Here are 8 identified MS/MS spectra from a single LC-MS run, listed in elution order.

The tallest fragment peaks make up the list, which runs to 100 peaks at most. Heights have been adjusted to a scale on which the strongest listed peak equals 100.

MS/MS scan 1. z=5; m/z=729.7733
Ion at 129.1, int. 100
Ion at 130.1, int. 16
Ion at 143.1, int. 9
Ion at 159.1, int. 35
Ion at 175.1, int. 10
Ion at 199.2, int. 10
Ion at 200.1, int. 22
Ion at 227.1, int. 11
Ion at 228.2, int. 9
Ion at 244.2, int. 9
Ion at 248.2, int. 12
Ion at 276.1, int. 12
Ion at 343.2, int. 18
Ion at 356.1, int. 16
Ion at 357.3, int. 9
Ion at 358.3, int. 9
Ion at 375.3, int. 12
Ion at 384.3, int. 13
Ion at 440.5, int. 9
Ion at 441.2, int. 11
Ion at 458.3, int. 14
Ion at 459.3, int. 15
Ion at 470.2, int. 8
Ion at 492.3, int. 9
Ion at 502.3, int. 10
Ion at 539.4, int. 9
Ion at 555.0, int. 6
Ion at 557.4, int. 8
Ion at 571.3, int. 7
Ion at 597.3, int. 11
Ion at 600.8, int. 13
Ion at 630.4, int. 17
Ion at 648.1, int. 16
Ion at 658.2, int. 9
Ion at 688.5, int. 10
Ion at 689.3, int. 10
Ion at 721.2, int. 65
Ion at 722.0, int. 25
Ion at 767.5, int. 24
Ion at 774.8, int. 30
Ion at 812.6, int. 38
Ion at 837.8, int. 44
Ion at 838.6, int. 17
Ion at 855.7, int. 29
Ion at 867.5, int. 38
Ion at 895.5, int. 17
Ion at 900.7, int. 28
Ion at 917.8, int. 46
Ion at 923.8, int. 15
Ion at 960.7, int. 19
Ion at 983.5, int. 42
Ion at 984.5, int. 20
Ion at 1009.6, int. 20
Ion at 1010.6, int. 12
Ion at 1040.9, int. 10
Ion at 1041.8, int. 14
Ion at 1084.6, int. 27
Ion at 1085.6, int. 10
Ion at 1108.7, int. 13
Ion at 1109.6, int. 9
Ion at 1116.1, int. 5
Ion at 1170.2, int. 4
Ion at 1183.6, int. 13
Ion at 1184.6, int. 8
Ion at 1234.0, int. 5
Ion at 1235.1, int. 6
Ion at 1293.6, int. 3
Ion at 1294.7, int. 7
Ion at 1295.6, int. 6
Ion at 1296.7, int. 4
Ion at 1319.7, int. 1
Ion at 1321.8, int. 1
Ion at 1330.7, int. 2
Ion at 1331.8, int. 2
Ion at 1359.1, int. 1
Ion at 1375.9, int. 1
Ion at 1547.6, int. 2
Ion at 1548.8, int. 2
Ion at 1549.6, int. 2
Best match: VAKPEELQWELGGHRDPSPSHWVEIHQEVVR (near certain, 99%)
Assigned peaks: 143.1 a2, 159.1 imm W, 175.1 y1, 384.3 b7²⁺ or y6²⁺, 502.3 y4, 555.0 y9²⁺, 600.8 y15³⁺, 630.4 y5, 648.1 y10²⁺, 767.5 y6 or b7, 774.8 y20³⁺, 812.6 y21³⁺, 855.7 y22³⁺, 867.5 a8, 895.5 b8, 900.7 y15²⁺, 917.8 y23³⁺, 923.8 b16²⁺, 1009.6 y8, 1010.6 y8 iso1, 1108.7 y9, 1109.6 y9 iso1, 1116.1 y28³⁺, 1294.7 y10, 1295.6 y10 iso1

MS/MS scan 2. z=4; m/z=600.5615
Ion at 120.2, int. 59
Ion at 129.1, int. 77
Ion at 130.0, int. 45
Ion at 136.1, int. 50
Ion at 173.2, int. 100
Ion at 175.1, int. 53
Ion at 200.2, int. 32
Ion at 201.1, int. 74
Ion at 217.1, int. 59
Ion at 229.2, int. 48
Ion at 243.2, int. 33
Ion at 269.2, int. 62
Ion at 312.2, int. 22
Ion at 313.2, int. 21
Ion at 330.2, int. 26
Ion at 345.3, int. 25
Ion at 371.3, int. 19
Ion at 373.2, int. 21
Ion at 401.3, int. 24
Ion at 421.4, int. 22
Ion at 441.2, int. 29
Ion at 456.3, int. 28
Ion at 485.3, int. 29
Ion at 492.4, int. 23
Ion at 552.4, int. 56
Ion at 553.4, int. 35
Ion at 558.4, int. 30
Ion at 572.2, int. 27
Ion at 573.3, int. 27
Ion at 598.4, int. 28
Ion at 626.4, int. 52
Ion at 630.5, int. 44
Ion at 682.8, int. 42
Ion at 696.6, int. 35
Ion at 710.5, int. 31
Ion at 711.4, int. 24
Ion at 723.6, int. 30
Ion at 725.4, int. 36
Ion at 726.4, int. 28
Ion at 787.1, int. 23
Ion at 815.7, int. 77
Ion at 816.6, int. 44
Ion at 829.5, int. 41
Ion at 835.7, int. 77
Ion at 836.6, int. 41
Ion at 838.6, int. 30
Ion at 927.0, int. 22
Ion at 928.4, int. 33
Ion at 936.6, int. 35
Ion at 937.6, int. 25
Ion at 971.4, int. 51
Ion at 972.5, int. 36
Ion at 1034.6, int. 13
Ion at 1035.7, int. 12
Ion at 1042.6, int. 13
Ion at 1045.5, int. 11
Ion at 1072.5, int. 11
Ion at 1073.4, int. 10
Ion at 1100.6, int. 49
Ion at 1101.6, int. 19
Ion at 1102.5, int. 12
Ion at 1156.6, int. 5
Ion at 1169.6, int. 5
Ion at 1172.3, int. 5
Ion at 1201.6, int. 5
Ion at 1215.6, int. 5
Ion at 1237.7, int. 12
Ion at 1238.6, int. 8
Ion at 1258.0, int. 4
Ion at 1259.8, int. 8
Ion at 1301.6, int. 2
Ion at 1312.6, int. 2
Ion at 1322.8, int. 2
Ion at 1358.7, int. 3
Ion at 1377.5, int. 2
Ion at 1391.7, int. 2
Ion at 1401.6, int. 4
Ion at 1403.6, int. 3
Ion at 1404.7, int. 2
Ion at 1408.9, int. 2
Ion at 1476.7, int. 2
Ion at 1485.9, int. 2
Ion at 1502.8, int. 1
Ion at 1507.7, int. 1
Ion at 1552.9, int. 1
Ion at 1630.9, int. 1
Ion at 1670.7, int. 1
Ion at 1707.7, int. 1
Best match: ICLAQNSPSTFHYVLVNSLHR (very likely, 90%)
Assigned peaks: 120.2 imm F, 136.1 imm Y, 175.1 y1, 217.1 b2, 312.2 y2, 330.2 b3, 373.2 a4, 401.3 b4, 626.4 y5, 725.4 y6, 787.1 y13²⁺, 835.7 y14²⁺, 927.0 y16-H2O²⁺, 1100.6 y9, 1101.6 y9 iso1, 1237.7 y10, 1238.6 y10 iso1, 1485.9 y12

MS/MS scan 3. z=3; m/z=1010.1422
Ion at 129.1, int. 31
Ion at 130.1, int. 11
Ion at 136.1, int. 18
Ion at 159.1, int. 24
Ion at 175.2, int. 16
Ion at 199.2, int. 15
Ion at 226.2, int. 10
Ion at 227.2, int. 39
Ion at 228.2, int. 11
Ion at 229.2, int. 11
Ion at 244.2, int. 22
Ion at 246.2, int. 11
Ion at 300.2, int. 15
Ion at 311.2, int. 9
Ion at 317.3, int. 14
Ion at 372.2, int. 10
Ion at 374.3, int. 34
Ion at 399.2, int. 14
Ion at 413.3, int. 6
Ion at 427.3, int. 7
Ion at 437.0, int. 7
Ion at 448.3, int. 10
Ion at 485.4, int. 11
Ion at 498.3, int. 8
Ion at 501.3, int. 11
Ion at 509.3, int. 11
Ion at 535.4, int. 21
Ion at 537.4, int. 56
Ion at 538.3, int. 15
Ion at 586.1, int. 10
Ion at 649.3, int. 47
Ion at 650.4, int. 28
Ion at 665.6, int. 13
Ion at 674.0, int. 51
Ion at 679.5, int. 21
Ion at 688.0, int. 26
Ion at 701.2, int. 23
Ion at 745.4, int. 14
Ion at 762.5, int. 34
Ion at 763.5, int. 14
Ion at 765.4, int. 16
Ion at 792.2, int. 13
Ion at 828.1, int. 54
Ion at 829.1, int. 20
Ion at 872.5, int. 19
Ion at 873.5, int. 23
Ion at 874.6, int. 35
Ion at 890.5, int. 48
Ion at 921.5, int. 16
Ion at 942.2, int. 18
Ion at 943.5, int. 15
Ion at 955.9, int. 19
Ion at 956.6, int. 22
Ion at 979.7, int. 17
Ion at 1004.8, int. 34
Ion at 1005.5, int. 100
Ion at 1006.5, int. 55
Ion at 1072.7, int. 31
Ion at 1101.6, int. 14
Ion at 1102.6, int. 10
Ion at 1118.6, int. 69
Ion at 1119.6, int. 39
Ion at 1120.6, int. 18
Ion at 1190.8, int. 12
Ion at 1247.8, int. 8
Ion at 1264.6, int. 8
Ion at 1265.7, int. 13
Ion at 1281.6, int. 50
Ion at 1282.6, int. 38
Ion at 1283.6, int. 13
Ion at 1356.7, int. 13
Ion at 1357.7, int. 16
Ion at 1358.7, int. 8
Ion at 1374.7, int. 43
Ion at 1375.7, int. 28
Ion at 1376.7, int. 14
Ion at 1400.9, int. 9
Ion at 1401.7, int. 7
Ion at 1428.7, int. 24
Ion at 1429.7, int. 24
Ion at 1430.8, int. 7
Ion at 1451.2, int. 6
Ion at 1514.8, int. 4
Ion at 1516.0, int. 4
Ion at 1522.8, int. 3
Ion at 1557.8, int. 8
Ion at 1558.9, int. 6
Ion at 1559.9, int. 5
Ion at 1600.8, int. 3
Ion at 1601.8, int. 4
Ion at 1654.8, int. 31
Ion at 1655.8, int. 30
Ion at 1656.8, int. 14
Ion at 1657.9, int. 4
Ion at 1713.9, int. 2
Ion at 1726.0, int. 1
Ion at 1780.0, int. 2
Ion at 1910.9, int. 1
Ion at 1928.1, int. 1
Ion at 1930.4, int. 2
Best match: KDQEENKGATSWPEFYIDQLNSMAAR (near certain, 99%)
Assigned peaks: 136.1 imm Y, 159.1 imm W, 175.2 y1, 226.2 b2-H2O, 227.2 b2-NH3, 244.2 b2, 246.2 y2, 300.2 y3-NH3, 317.3 y3, 372.2 b3, 448.3 y4, 501.3 b4, 535.4 y5, 649.3 y6, 688.0 b12²⁺, 745.4 y7-NH3, 762.5 y7, 763.5 y7 iso1, 828.1 y14²⁺, 872.5 b7, 873.5 y8-NH3, 874.6 b15²⁺, 890.5 y8, 1005.5 y9, 1006.5 y9 iso1, 1101.6 b10, 1102.6 b10 iso1, 1118.6 y10, 1119.6 y10 iso1, 1190.8 b20²⁺, 1247.8 b21²⁺, 1264.6 y22²⁺ or y11-NH3, 1281.6 y11, 1282.6 y11 iso1, 1356.7 b23²⁺ or b12-H2O, 1357.7 b12-NH3, 1358.7 b12-NH3 iso1, 1374.7 b12, 1375.7 b12 iso1, 1428.7 y12, 1429.7 y12 iso1, 1557.8 y13, 1558.9 y13 iso1, 1600.8 b14, 1654.8 y14, 1655.8 y14 iso1, 1910.9 b16

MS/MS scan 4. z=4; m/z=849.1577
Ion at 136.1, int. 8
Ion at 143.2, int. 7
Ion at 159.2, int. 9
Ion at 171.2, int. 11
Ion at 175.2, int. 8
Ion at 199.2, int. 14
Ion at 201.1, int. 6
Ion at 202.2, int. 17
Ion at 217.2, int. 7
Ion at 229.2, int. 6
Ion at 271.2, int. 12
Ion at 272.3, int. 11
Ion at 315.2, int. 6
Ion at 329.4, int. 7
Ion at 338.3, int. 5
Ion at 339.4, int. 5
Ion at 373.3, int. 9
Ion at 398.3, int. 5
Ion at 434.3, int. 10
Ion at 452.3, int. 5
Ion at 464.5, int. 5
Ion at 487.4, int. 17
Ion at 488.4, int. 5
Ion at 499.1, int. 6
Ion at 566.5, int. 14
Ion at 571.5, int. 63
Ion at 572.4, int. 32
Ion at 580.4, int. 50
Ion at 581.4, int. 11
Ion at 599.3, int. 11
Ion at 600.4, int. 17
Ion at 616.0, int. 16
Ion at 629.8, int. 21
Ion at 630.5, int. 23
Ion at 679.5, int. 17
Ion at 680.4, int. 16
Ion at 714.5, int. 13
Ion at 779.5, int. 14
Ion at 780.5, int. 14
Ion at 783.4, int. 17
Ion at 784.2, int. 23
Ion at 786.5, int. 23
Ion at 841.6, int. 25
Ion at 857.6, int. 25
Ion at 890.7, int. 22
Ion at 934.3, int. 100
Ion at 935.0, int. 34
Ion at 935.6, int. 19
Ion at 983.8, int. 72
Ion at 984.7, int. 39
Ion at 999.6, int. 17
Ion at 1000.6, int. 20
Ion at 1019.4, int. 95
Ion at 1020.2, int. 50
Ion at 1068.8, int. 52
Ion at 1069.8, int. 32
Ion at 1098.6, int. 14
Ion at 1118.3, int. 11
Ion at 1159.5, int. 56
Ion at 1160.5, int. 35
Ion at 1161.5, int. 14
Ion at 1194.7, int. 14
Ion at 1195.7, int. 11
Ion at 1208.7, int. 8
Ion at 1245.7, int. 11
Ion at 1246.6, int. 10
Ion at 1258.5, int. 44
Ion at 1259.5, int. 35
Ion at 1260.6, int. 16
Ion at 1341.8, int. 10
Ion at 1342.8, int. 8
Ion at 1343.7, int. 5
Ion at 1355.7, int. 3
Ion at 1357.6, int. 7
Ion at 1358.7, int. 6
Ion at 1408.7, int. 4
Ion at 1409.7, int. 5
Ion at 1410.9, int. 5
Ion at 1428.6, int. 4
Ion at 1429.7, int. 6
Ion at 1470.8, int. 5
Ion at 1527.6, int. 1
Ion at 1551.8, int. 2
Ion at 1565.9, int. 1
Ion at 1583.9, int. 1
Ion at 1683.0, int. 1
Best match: ANEFHDVNCEVVAVSVDSHFSHLAWINTPR (very likely, 90%)
Assigned peaks: 159.2 imm W, 175.2 y1, 272.3 y2, 315.2 b3, 373.3 y3, 434.3 a4, 464.5 b8²⁺, 487.4 y4, 488.4 y4 iso1, 580.4 b10²⁺, 599.3 b5, 600.4 y5, 629.8 b11²⁺, 679.5 b12²⁺, 714.5 b6, 786.5 y6, 857.6 y7, 890.7 y15²⁺, 934.3 y16²⁺, 983.8 y17²⁺, 1019.4 y18²⁺, 1068.8 y19²⁺, 1118.3 y20²⁺, 1159.5 b10, 1160.5 b10 iso1, 1194.7 y10, 1195.7 y10 iso1, 1258.5 b11, 1259.5 b11 iso1, 1341.8 y11, 1342.8 y11 iso1, 1357.6 b12, 1358.7 b12 iso1, 1428.6 b13, 1565.9 y13

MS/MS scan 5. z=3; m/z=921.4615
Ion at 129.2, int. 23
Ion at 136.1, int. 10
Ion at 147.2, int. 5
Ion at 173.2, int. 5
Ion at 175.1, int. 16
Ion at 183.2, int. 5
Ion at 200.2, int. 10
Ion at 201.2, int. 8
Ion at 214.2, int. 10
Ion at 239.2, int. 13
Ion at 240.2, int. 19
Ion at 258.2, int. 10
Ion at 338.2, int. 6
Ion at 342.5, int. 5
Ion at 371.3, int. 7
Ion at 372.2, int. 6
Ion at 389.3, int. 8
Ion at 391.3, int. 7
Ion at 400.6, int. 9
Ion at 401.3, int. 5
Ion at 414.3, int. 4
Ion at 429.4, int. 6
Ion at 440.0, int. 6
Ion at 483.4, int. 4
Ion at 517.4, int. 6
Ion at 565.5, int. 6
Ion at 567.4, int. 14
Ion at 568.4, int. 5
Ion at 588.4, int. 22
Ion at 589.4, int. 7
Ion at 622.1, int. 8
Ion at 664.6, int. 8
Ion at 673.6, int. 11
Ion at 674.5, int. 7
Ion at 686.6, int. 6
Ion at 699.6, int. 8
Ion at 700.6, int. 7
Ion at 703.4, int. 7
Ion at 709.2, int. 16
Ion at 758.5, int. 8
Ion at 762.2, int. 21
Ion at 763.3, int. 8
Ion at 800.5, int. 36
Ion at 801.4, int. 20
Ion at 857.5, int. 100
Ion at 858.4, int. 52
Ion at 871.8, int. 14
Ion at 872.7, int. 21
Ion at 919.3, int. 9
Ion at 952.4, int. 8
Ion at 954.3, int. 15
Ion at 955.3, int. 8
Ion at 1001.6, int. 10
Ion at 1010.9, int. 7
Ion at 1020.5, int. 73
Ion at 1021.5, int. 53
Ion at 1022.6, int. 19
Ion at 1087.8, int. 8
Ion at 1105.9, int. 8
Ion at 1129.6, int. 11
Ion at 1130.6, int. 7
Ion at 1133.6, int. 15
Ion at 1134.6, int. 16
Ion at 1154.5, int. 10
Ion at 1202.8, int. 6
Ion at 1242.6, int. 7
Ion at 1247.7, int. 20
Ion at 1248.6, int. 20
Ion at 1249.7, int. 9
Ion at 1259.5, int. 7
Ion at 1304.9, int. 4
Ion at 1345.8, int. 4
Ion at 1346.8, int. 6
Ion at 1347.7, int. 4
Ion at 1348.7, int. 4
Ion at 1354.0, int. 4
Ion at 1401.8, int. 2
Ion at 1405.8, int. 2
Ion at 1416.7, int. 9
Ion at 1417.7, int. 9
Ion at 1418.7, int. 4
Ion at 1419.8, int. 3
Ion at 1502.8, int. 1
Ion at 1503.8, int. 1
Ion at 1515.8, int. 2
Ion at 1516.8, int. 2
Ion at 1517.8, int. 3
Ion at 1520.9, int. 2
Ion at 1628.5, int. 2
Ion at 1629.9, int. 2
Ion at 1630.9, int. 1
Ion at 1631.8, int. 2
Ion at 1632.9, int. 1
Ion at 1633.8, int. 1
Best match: EKITAQSIEELCAVNLYGPDAQVDR (very likely, 90%)
Assigned peaks: 136.1 imm Y, 175.1 y1, 240.2 b2-H2O, 258.2 b2, 389.3 y3, 429.4 y8²⁺, 517.4 y4, 565.5 b10²⁺, 567.4 y10²⁺, 588.4 y5, 589.4 y5 iso1, 622.1 b11²⁺, 673.6 b12²⁺, 703.4 y6, 709.2 b13²⁺ or y13²⁺, 758.5 b7 or b14²⁺, 800.5 y7, 801.4 y7 iso1, 857.5 y8, 858.4 y8 iso1, 1020.5 y9, 1021.5 y9 iso1, 1129.6 b10, 1130.6 b10 iso1, 1133.6 y10, 1242.6 b11, 1247.7 y11, 1345.8 b12, 1346.8 y12, 1347.7 y12 iso1, 1416.7 b13, 1417.7 y13, 1418.7 y13 iso1, 1515.8 b14, 1516.8 b14 iso1, 1629.9 b15, 1630.9 b15 iso1, 1633.8 y15

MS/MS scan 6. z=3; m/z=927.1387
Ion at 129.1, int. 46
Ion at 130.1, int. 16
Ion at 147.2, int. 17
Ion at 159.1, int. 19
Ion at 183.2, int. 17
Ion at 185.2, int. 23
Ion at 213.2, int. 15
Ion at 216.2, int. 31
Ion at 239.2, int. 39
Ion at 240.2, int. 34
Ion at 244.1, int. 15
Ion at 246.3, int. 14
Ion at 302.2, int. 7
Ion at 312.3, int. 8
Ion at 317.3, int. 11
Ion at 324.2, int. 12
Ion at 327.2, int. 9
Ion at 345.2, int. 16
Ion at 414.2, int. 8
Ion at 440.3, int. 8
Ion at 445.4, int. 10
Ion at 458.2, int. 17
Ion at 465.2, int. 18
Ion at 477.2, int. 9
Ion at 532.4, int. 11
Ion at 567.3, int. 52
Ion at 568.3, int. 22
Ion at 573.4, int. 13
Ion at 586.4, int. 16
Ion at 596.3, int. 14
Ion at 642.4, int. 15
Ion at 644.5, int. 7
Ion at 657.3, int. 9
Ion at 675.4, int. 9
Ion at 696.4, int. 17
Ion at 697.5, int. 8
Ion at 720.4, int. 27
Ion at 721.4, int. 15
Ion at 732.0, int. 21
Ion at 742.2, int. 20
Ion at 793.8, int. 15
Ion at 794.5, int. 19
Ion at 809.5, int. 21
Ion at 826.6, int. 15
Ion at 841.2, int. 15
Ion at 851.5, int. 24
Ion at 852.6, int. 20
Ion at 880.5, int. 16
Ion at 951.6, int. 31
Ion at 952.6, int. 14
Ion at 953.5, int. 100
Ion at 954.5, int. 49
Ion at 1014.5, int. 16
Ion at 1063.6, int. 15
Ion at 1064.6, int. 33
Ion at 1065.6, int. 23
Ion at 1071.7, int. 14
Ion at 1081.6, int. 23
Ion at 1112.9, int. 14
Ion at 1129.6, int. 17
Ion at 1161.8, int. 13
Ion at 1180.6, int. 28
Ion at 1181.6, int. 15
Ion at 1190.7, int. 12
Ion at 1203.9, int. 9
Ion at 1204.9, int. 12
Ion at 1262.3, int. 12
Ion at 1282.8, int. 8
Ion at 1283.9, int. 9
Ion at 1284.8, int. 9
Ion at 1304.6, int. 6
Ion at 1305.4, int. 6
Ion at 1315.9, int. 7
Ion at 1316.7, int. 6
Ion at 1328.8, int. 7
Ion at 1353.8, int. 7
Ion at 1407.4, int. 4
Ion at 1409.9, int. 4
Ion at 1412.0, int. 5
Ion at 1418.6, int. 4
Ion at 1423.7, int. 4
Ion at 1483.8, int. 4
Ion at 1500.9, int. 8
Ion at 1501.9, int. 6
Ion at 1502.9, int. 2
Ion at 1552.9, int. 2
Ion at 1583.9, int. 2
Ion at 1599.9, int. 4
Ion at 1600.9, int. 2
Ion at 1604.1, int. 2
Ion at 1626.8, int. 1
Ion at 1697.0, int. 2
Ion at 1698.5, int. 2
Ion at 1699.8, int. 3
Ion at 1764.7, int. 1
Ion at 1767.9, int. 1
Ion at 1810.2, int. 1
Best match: NTEILAALKENSSEVVQPFLMGCGTK (very likely, 90%)
Assigned peaks: 129.1 y1-H2O, 147.2 y1, 216.2 b2, 317.3 a3, 327.2 b3-H2O, 345.2 b3, 440.3 b4-H2O, 458.2 b4, 465.2 y5, 477.2 y9²⁺, 596.3 y6, 642.4 b6, 809.5 b8-NH3, 826.6 b8, 841.2 b16-H2O²⁺, 953.5 y9, 1063.6 y10-H2O, 1064.6 y10-NH3, 1081.6 y10, 1161.8 y22²⁺, 1180.6 y11, 1181.6 y11 iso1, 1282.8 y24²⁺, 1353.8 b13-H2O, 1483.8 b14-NH3, 1500.9 b14, 1501.9 b14 iso1, 1599.9 b15, 1600.9 b15 iso1, 1697.0 y16

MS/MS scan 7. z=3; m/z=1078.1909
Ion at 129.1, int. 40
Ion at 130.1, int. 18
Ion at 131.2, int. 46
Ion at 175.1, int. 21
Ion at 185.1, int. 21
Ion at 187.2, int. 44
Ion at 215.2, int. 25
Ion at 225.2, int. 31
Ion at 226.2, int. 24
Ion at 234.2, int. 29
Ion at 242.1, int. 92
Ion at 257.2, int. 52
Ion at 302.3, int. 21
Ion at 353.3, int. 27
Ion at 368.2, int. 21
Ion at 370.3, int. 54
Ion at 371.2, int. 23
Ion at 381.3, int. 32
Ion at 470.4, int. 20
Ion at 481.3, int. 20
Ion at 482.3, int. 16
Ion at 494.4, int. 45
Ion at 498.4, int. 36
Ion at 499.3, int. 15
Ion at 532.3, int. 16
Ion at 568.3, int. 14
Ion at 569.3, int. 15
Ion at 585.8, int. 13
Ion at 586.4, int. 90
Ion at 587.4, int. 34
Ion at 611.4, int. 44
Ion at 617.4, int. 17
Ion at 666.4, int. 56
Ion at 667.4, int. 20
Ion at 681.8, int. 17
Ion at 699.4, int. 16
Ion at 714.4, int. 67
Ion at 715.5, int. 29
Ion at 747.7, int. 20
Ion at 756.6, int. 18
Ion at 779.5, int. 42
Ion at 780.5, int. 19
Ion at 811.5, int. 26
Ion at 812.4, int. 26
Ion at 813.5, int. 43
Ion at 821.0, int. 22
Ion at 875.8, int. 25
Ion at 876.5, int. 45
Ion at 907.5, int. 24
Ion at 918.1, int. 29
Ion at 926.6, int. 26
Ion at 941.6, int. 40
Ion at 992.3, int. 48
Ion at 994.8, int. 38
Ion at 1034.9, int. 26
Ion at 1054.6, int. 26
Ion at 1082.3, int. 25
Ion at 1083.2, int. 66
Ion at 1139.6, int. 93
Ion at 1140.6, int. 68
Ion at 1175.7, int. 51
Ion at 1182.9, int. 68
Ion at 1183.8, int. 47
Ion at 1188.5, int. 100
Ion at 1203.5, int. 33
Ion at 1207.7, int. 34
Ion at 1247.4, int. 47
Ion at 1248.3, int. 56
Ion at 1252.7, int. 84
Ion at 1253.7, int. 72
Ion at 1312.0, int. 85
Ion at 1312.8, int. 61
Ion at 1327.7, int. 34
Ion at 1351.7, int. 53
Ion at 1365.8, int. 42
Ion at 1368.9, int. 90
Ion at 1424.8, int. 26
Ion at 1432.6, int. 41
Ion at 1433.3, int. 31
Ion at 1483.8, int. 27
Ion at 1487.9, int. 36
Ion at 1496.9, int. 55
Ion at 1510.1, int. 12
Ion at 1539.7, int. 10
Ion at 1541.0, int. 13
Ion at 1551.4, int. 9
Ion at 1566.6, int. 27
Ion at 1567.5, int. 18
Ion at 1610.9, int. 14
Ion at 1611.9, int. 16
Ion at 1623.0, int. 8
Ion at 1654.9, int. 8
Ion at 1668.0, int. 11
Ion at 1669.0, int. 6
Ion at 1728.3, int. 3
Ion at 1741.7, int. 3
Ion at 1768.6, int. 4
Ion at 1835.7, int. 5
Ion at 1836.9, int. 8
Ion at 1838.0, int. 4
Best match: LQQQLEEAEGRDPQGAMVICEQLGDLFSK (very likely, 90%)
Assigned peaks: 129.1 y1-H2O, 225.2 b2-NH3, 234.2 y2, 242.1 b2, 353.3 b3-NH3, 370.3 b3, 381.3 y3, 481.3 b4-NH3, 494.4 y4, 498.4 b4, 499.3 b4 iso1, 611.4 b5, 666.4 y6, 667.4 y6 iso1, 699.4 b12²⁺, 779.5 y7, 780.5 y7 iso1, 875.8 b16²⁺, 907.5 y8, 941.6 b17²⁺, 1139.6 y10, 1140.6 y10 iso1, 1182.9 y22²⁺, 1247.4 y23²⁺, 1252.7 y11, 1253.7 y11 iso1, 1312.0 y24²⁺, 1351.7 y12, 1432.6 y26²⁺, 1551.4 y28-H2O²⁺, 1610.9 y15, 1611.9 y15 iso1, 1623.0 b14

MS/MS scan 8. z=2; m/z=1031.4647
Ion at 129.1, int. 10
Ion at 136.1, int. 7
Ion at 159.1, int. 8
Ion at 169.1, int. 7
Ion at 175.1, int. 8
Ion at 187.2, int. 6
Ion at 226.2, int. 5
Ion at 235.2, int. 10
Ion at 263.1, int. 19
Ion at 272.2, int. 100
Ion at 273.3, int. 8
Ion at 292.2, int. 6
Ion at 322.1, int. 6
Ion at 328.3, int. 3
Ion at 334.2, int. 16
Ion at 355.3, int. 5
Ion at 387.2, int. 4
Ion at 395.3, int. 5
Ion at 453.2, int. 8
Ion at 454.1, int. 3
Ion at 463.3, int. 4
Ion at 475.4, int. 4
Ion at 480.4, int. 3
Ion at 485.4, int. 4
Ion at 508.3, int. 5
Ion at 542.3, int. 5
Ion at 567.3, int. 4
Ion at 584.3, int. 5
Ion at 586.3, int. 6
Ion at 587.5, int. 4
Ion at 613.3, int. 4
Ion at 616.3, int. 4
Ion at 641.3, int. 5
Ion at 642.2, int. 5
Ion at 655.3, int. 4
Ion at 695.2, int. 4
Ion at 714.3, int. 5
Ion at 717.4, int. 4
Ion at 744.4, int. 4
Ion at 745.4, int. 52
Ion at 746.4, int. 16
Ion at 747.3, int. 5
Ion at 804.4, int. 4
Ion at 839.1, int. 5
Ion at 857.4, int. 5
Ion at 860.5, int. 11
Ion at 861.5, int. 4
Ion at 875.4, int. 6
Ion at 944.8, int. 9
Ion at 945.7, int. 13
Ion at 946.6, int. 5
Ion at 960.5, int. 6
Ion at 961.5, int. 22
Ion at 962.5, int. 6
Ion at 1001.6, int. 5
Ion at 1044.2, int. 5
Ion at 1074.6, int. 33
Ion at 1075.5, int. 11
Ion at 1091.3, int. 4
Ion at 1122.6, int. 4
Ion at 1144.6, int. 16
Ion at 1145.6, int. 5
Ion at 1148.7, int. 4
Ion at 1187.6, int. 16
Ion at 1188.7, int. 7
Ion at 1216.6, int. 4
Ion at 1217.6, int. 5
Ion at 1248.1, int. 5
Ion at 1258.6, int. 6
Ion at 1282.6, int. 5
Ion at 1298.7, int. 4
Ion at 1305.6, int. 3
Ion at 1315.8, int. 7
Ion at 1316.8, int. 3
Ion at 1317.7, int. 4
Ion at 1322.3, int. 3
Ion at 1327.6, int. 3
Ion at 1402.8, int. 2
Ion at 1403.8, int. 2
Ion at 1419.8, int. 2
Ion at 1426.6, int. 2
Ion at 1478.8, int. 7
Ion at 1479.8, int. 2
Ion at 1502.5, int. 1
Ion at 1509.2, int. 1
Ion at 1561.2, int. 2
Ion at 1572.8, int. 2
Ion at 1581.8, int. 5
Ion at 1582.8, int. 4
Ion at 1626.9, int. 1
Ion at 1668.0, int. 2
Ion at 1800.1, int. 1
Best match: MMAFCYQILTDPNFDPR (very likely, 90%)
Assigned peaks: 136.1 imm Y, 175.1 y1, 235.2 a2, 263.1 b2, 272.2 y2, 334.2 b3, 387.2 y3, 453.2 a4, 463.3 b4-H2O, 584.3 b5, 745.4 y6, 746.4 y6 iso1, 747.3 b6, 857.4 b7-H2O, 860.5 y7, 861.5 y7 iso1, 875.4 b7, 960.5 a8, 961.5 y8, 962.5 y8 iso1, 1074.6 y9, 1075.5 y9 iso1, 1187.6 y10, 1188.7 y10 iso1, 1298.7 y11-NH3, 1315.8 y11, 1316.8 y11 iso1, 1317.7 b11, 1478.8 y12, 1479.8 y12 iso1, 1581.8 y13, 1582.8 y13 iso1

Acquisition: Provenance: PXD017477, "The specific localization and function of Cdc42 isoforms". This one is from Homo sapiens. Sample details: strain: HEK; material: cell lysate; extract: GFP-Trap immunoprecipitation, on-bead trypsin/LysC digest; time: 2 days after transfection. Digestion of the proteins employed trypsin. The peptide ions were fragmented by HCD; the mass spectrometer was Orbitrap Fusion. Fragment tolerance: 0.5 m/z.